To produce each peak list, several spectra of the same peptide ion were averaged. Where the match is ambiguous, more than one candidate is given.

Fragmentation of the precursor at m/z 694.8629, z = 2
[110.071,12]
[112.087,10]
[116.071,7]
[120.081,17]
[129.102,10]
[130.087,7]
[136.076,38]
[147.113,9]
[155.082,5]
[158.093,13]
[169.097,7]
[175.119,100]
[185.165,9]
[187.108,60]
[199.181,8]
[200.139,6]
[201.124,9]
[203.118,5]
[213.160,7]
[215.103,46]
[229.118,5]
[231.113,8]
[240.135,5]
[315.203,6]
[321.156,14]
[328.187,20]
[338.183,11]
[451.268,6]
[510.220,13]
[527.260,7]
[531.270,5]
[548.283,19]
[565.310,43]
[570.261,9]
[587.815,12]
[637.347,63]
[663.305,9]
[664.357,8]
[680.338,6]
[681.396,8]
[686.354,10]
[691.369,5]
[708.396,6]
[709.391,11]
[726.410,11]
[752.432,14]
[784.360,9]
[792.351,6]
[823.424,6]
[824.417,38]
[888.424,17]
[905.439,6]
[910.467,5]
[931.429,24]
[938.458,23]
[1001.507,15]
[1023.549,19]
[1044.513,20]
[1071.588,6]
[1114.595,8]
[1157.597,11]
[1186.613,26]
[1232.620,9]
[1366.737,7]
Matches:
1) DVLLFVDNIYR and a sodium ion in place of a proton (+21.982 Da), position not fixed by the fragments (almost certain, 99%)
Protein: ATP synthase subunit beta (atpD, P0ABB4)
Protein positions: 237-247
Peak annotations:
[110.071,12] <unassigned>
[112.087,10] <immonium R-NH3>
[116.071,7] <unassigned>
[120.081,17] <immonium F>
[129.102,10] <unassigned>
[130.087,7] <unassigned>
[136.076,38] <immonium Y>
[147.113,9] <unassigned>
[155.082,5] <unassigned>
[158.093,13] <y(1)-NH3+>
[169.097,7] <unassigned>
[175.119,100] <y(1)+>
[185.165,9] <int(VL-CO)>
[187.108,60] <a(2)+>
[199.181,8] <unassigned>
[200.139,6] <unassigned>
[201.124,9] <unassigned>
[203.118,5] <unassigned>
[213.160,7] <int(VL)>
[215.103,46] <b(2)+>
[229.118,5] <unassigned>
[231.113,8] <unassigned>
[240.135,5] <unassigned>
[315.203,6] <unassigned>
[321.156,14] <y(2)-NH3+>
[328.187,20] <b(3)+>
[338.183,11] <y(2)+>
[451.268,6] <y(3)+>
[510.220,13] <unassigned>
[527.260,7] <unassigned>
[531.270,5] <y(8)++>
[548.283,19] <y(4)-NH3+>
[565.310,43] <y(4)+>
[570.261,9] <unassigned>
[587.815,12] <y(9)++>
[637.347,63] <y(10)++>
[663.305,9] <unassigned>
[664.357,8] <unassigned>
[680.338,6] <unassigned>
[681.396,8] <unassigned>
[686.354,10] <parent-NH3++>
[691.369,5] <unassigned>
[708.396,6] <unassigned>
[709.391,11] <unassigned>
[726.410,11] <unassigned>
[752.432,14] <unassigned>
[784.360,9] <y(6)-NH3+>
[792.351,6] <unassigned>
[823.424,6] <unassigned>
[824.417,38] <b(7)+>
[888.424,17] <unassigned>
[905.439,6] <unassigned>
[910.467,5] <a(8)+>
[931.429,24] <y(7)-NH3+>
[938.458,23] <b(8)+>
[1001.507,15] <unassigned>
[1023.549,19] <unassigned>
[1044.513,20] <y(8)-NH3+>
[1071.588,6] <unassigned>
[1114.595,8] <unassigned>
[1157.597,11] <y(9)-NH3+>
[1186.613,26] <unassigned>
[1232.620,9] <unassigned>
[1366.737,7] <unassigned>

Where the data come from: Source species: Escherichia coli. Fragmentation was carried out by HCD.